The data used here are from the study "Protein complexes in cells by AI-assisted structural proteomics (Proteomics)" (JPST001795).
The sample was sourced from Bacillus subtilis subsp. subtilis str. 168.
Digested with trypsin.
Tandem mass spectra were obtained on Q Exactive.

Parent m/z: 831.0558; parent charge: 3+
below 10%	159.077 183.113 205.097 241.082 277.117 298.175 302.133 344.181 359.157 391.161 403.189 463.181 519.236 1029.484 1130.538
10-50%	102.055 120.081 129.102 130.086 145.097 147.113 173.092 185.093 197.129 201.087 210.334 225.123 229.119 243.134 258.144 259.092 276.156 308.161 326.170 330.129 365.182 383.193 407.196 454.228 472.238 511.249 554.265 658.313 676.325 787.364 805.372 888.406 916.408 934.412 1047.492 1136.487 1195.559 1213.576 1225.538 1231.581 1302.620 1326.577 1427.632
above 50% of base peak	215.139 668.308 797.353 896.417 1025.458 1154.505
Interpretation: ELTGAGFEELTTAEEVENFM(+15.99)EK with an M+1 precursor - 85%; else ELTGAGFEELTTAEEVEN(+0.98)FM(+15.99)EK - 5%
Modifications: oxidation on M20
Molecular formula: C107H164N24O42S
Matched intensity: 54%
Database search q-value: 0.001
Protein match: Bacilliredoxin BrxA (brxA, P54170)
Position in protein: 19-40
Observed mass: 2490.146 Da (M+1 peak)
Residues whose order the peaks leave open: E1-L2, G4-A5, G6-F7, T11-M20
Labelled peaks, taking the likeliest candidate: 147.113: y1, 276.156: y2, 243.134: b2, 344.181: b3, 472.238: b5, 676.325: b7, 805.372: b8, 934.412: b9, 1047.492: b10, 129.102: y1-18, 130.086: y1-17, 258.144: y2-18, 277.117: y4-17^2, 225.123: b2-18, 326.170: b3-18, 383.193: b4-18, 454.228: b5-18, 511.249: b6-18, 658.313: b7-18, 787.364: b8-18, 916.408: b9-18, 1029.484: b10-18, 1130.538: b11-18, 1231.581: b12-18, 1302.620: b13-18, 102.055: a1, 215.139: a2, 145.097: internal-TA-28, 159.077: internal-TG, 173.092: internal-TA, 201.087: internal-AE, 205.097: internal-GF, 229.119: internal-EV, 241.082: internal-EE-18, 259.092: internal-EE, 302.133: internal-TAE, 330.129: internal-AEE, 391.161: internal-ENF, 463.181: internal-GFEE, 120.081: imm. F